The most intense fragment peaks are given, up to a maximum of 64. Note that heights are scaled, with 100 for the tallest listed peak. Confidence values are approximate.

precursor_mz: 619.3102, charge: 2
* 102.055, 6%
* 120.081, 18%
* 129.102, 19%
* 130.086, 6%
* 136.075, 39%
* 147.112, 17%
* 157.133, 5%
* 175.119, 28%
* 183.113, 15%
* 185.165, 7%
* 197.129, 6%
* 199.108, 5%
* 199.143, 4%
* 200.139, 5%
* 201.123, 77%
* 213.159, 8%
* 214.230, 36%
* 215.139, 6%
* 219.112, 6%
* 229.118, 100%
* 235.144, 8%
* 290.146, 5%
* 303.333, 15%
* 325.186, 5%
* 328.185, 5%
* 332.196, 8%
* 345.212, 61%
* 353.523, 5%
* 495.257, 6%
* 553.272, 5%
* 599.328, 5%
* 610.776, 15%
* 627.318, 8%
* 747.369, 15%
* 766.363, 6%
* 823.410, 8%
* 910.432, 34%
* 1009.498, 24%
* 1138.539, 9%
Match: VEVYEC(+57.02)LPTK [0.99]
Mods: carbamidomethylation on C6; Precursor mass error: -0.1 ppm; Explained intensity: 63%; Backbone bonds with an ion: 6 of 9; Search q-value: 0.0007; Source protein: Putative G-protein coupled receptor 112 (GPR112, A0A2B4RZG3); Taxon: Stylophora pistillata; Observed mass: 1236.606 Da; Order not fixed by the main ion series: E5-L7, P8-T9
Matched peaks: 147.112 [y_1], 345.212 [y_3], 747.369 [y_6], 910.432 [y_7], 1009.498 [y_8], 1138.539 [y_9], 229.118 [b_2], 328.185 [b_3], 129.102 [y_1-18], 130.086 [y_1-17], 201.123 [a_2], 199.108 [internal PT], 102.055 [imm E], 136.075 [imm Y]

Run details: The sample was digested using trypsin. Mass spectrometer used: Q Exactive HF.